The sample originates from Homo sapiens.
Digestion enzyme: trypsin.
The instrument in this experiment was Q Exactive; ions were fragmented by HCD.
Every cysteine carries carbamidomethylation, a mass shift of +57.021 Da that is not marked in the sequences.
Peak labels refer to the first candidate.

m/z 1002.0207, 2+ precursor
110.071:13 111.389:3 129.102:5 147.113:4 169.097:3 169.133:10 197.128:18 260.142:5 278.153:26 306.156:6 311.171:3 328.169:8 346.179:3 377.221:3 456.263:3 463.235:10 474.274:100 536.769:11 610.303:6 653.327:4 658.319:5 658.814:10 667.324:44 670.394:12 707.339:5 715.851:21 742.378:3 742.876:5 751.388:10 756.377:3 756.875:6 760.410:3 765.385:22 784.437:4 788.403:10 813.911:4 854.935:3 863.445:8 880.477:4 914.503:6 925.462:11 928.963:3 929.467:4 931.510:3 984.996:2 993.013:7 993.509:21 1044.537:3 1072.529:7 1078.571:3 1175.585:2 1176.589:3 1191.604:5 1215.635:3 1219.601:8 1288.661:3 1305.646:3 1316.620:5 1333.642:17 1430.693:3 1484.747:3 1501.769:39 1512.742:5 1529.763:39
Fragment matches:
147.113: y1
278.153: y2
377.221: y3
474.274: y4
670.394: y6
784.437: y7
931.510: y8
1078.571: y9
1215.635: y10
880.477: y15^2
788.403: b7
925.462: b8
463.235: b8^2
1072.529: b9
536.769: b9^2
1219.601: b10
610.303: b10^2
1333.642: b11
667.324: b11^2
1430.693: b12
715.851: b12^2
1529.763: b13
765.385: b13^2
813.911: b14^2
863.445: b15^2
928.963: b16^2
129.102: y1-18
260.142: y2-18
456.263: y4-18
929.467: y16-17^2
1316.620: b11-17
658.319: b11-18^2
658.814: b11-17^2
707.339: b12-17^2
1512.742: b13-17
756.377: b13-18^2
756.875: b13-17^2
854.935: b15-17^2
760.410: a7
1044.537: a9
1191.604: a10
1305.646: a11
1501.769: a13
993.013: prec-18^2
993.509: prec-17^2
169.133: internal-PV-28
197.128: internal-PV
311.171: internal-NPV
328.169: internal-PVM
110.071: immonium H
Leading candidate: QDRFAGLHFFNPVPVMK
Conf.: 0.99
Modifications: none
Chemical formula: C94H139N25O22S
Theoretical neutral mass: 2002.0247 Da
Precursor error: +1.1 ppm
Share of listed intensity explained: 91%
Cleavages seen: 11 of 16
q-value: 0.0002
Source protein: Hydroxyacyl-coenzyme A dehydrogenase, mitochondrial (HADH, Q16836)
Order not shown by the fragments: Q1-D2, R3-L7